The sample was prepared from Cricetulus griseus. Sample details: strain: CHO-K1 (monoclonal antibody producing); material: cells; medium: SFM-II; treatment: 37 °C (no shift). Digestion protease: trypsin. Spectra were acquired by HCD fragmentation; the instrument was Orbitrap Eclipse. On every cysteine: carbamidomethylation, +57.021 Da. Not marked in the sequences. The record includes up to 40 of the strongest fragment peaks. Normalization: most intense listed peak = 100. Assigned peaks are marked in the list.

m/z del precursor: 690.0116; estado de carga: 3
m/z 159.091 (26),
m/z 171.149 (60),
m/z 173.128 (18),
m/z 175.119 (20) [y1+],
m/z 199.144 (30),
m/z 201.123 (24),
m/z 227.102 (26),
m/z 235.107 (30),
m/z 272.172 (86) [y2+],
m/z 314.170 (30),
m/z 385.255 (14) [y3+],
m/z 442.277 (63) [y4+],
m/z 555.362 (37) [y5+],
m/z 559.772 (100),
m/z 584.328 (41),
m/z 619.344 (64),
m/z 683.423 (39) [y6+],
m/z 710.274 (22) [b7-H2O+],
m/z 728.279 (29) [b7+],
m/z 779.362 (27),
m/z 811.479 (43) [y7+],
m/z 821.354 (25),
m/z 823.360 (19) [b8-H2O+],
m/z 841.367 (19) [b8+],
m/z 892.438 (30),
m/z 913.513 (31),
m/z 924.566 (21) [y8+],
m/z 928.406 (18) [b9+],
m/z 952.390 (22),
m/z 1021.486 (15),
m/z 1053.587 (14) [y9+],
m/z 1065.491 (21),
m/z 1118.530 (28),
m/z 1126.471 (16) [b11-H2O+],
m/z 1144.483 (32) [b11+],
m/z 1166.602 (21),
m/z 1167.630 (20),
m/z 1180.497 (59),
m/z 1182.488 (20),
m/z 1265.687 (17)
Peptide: HSVDSDSLSSELQQLGLPR
Match probability: 0.99
Chemical formula: C86H142N26O33 | Calculated mass: 2067.0233 Da | Explained intensity: 39% | Neutral mass: 2067.013 Da